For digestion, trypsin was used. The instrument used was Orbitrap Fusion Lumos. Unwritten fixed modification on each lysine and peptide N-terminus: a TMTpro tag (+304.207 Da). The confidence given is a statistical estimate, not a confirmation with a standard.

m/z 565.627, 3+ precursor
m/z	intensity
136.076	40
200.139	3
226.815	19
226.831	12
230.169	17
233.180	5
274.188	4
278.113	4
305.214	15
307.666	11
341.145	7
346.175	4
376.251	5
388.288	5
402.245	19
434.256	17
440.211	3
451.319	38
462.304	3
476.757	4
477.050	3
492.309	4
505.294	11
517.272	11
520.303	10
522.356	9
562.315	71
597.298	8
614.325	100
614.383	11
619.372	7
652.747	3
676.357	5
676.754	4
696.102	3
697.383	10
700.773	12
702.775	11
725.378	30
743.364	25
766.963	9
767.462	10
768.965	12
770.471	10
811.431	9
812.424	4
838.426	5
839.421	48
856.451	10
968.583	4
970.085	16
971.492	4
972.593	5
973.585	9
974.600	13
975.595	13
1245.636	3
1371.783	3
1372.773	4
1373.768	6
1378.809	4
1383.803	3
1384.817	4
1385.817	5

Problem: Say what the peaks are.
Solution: Y immonium (136.076) | y2 (274.188) | internal-YN (278.113) | tag ion (305.214) | y5^2 (307.666) | internal-PDQ (341.145) | y3 (402.245) | b1 (434.256) | internal-PDQV (440.211) | b2 (505.294) | y4 (517.272) | b3 (562.315) | y5-NH3 (597.298) | y5 (614.325) | a4 (697.383) | b4 (725.378) | y6 (743.364) | a5 (811.431) | b5 (839.421) | y7 (856.451)

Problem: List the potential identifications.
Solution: EAGYNIEPDQVR
Est. probability: 99%
Other contenders: none close

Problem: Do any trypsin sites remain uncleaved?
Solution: Count: 0.

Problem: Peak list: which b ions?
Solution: b1, b2, b3, b4 and b5.

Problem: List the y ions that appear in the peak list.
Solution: y2, y3, y4, y5, y6 and y7.